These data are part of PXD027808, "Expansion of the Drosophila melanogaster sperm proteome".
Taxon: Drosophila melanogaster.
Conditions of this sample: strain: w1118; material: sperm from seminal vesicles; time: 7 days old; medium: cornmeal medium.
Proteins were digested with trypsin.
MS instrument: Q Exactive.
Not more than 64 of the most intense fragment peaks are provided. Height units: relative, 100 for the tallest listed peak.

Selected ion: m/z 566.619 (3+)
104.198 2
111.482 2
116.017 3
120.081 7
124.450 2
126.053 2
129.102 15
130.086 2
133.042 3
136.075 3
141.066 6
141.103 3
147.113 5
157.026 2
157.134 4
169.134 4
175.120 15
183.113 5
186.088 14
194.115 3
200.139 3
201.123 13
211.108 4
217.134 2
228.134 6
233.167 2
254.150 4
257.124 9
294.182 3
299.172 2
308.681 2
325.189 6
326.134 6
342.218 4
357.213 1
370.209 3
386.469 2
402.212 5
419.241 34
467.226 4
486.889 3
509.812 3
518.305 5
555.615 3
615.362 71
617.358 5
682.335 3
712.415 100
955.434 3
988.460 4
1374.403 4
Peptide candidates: {"GGAALNLNDC[Carbamidomethyl]PPVPFR": 0.99}
PTMs: carbamidomethylation on C10
Molecular formula: C74H116N22O22S
Backbone bonds with an ion: 8 of 15
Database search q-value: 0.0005
Precursor neutral mass: 1696.835 Da
Annotated peaks: 175.120: y1; 419.241: y3; 518.305: y4; 615.362: y5; 712.415: y6; 186.088: b3; 257.124: b4; 370.209: b5; 402.212: y3-NH3; 467.226: b6-NH3; 200.139: internal LN-CO; 228.134: internal LN; 294.182: internal PPV; 299.172: internal ALN; 120.081: Imm-F; 133.042: Imm-C(cam)